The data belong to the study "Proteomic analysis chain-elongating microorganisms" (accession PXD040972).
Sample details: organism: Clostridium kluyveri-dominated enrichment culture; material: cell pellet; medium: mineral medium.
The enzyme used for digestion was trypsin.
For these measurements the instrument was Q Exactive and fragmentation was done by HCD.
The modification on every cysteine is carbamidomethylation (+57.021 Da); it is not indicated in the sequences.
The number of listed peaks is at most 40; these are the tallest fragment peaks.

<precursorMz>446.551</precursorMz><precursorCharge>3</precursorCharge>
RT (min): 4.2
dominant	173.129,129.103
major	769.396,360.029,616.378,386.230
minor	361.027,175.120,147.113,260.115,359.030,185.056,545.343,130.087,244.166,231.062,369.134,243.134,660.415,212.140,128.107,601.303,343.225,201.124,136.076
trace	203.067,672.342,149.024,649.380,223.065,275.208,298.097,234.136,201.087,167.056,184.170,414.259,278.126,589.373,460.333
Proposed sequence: SLACHPASTTHR
Est. probability: 90%
Chemical formula: C54H88N20O18S
Theoretical neutral mass: 1336.6306 Da
Backbone bonds with an ion: 5 of 11
Observed mass: 1336.631 Da
Order not shown by the fragments: S1-L2, A3-H5, S8-H11
Interpreted peaks: 175.120 y1 | 601.303 y5 | 672.342 y6 | 769.396 y7 | 201.124 b2 | 173.129 a2 | 244.166 a3 | 369.134 int. ACH